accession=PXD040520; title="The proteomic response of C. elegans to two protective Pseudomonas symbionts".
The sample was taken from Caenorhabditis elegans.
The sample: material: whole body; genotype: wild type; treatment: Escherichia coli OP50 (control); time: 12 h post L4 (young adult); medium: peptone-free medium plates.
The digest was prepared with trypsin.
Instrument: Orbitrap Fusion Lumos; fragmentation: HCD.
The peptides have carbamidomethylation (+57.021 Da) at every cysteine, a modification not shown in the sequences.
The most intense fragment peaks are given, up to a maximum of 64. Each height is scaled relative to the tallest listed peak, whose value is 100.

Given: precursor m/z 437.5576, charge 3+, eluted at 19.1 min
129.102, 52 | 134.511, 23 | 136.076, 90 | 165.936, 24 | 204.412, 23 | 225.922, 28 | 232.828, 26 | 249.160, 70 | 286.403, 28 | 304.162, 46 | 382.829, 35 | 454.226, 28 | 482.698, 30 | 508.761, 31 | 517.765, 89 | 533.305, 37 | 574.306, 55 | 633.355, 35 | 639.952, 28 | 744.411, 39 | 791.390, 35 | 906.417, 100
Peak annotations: 136.076 imm Y, 249.160 a2, 304.162 y2, 517.765 y8++, 533.305 y4, 574.306 y9++, 791.390 y6, 906.417 y7
Candidates, best first:
  YLKDEETKER: high
Mods: none
Share of listed intensity explained: 55%
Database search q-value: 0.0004
Protein match: Dolichyl-diphosphooligosaccharide--protein glycosyltransferase subunit stt-3 (stt-3, P46975)
Protein positions: 431-440
Species: Caenorhabditis elegans
Observed mass: 1309.651 Da